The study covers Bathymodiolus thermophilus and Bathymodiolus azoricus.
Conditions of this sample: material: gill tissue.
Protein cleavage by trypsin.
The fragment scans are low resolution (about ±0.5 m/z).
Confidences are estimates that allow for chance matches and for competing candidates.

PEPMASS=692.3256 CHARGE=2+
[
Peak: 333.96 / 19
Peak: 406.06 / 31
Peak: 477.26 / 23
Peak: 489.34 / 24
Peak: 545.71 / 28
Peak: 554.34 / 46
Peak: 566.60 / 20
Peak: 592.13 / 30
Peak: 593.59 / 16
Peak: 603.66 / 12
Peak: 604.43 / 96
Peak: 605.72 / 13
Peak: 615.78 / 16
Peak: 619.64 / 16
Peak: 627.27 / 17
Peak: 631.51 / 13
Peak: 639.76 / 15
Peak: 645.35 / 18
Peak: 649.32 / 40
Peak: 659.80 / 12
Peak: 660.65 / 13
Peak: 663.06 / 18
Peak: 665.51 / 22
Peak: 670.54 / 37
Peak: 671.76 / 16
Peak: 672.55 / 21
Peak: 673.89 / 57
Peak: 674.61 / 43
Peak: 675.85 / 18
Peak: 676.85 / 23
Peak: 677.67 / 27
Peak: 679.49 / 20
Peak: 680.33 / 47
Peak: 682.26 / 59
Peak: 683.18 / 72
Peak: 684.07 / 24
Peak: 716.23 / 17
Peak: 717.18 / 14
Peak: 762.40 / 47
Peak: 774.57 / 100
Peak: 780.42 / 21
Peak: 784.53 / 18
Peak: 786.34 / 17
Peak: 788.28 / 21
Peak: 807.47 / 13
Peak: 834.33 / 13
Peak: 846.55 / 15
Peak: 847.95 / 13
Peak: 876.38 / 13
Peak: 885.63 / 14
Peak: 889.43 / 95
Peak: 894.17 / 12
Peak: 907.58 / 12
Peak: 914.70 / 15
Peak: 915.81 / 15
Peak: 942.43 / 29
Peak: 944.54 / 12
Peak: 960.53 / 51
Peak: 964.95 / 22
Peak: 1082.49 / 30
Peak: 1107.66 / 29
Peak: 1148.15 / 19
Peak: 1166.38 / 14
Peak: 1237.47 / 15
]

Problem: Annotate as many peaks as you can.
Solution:
- 489.34: y5
- 604.43: y6 +D
- 774.57: y8 +GL
- 889.43: y9 +D
- 960.53: y10 +A
- 1107.66: y11 +F
- 554.34: y11²⁺
- 780.42: b7
- 477.26: b4-H2O
- 649.32: b6-H2O
- 762.40: b7-H2O
- 683.18: parent-H2O²⁺

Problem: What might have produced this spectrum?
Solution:
- EFFADGLDDGVAK	firm

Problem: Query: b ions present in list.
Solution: b7.